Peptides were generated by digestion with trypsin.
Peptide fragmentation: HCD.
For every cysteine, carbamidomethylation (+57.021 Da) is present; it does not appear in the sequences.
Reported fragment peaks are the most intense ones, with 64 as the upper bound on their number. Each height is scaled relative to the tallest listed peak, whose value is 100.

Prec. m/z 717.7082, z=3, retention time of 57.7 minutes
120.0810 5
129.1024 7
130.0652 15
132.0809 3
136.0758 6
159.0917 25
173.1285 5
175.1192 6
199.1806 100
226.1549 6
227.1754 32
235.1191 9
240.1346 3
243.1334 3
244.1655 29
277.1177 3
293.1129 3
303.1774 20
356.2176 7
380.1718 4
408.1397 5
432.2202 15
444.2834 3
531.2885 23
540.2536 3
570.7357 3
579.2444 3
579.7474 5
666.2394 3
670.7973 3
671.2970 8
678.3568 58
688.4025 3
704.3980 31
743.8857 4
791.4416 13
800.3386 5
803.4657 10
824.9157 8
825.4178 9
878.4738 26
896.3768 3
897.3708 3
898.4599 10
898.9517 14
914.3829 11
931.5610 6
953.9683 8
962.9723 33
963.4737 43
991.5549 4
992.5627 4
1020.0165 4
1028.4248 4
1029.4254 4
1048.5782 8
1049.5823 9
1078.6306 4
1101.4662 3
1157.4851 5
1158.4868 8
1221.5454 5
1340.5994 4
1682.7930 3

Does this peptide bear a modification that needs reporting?
Modifications to report: none.

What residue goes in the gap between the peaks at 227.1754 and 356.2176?
Here the gap is 129.0422, a match for glutamate (E) with its residue mass of 129.0426.

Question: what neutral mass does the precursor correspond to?
The neutral mass is 2150.103 Da, from (m/z − 1.00728) × 3.

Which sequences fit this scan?
LIEFYEDYFKVPYSLPK
Confidence: high
Competing matches: none

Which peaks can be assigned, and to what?
120.0810 [immonium F], 129.1024 [y1-H2O+], 136.0758 [immonium Y], 199.1806 [a2+], 226.1549 [y2-H2O+], 227.1754 [b2+], 243.1334 [internal-IE], 244.1655 [y2+], 277.1177 [internal-EF], 293.1129 [internal-YE], 356.2176 [b3+], 408.1397 [internal-YED], 444.2834 [y4+], 704.3980 [y6+], 803.4657 [y7+], 824.9157 [y13++], 825.4178 [y13++ iso1], 931.5610 [y8+], 953.9683 [y15-H2O++], 962.9723 [y15++], 963.4737 [y15++ iso1], 1078.6306 [y9+]
Another precursor seems to contribute: HPYAAMENWGLSIFVEQR/3 at m/z 716.68, with 175.1192 [y1+], 235.1191 [b2+], 303.1774 [y2+], 432.2202 [y3+], 531.2885 [y4+], 540.2536 [b5+], 671.2970 [b6+], 678.3568 [y5+], 791.4416 [y6+], 800.3386 [b7+], 878.4738 [y7+], 914.3829 [b8+], 991.5549 [y8+], 1048.5782 [y9+], 1157.4851 [b10+]